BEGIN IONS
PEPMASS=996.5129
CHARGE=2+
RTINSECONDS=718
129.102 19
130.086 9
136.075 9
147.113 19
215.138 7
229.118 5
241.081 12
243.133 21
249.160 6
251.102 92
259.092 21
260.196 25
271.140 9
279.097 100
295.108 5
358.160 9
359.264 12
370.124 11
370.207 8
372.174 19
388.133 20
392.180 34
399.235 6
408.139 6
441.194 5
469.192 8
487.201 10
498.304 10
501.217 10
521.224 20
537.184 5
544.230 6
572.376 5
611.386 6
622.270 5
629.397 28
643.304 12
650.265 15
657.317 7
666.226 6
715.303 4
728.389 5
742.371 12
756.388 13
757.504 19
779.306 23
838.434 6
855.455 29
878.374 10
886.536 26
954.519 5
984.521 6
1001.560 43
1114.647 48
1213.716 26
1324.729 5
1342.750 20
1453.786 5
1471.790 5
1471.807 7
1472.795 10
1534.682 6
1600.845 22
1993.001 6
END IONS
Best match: DYIEEEVIDEKGNVVLK [near certain]
Elemental formula: C88H142N20O32
Monoisotopic mass: 1991.0099 Da
Intensity explained: 79%
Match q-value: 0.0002
Residues the ladder does not order: D1-Y2, E10-K11
Matched peaks: 279.097 -> b2 | 251.102 -> a2 | 1114.647 -> y10 | 1001.560 -> y9 | 392.180 -> b3 | 629.397 -> y6 | 1213.716 -> y11 | 886.536 -> y8 | 260.196 -> y2 | 779.306 -> b6 | 1600.845 -> y14 | 259.092 -> int EE | 243.133 -> int IE | 388.133 -> int EEE | 521.224 -> b4 | 1342.750 -> y12 | 147.113 -> y1 | 372.174 -> int IEE | 129.102 -> y1-H2O | 650.265 -> b5 | 359.264 -> y3 | 241.081 -> int EE-H2O | 370.124 -> int EEE-H2O | 878.374 -> b7 | 487.201 -> int EEEV | 501.217 -> int IEEE | 271.140 -> int GNV | 130.086 -> y1-NH3 | 358.160 -> int EEV | 136.075 -> Imm-Y | 370.207 -> int GNVV | 215.138 -> int IE-CO | 1471.807 -> y13 | 399.235 -> int KGNV | 1534.682 -> b13 | 622.270 -> a5 | 1453.786 -> y13-H2O | 229.118 -> int EV | 572.376 -> y5

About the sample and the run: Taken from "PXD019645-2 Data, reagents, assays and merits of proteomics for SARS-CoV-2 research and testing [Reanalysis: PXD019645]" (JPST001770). Digestion of the proteins employed trypsin. Instrument of acquisition: Orbitrap Fusion Lumos.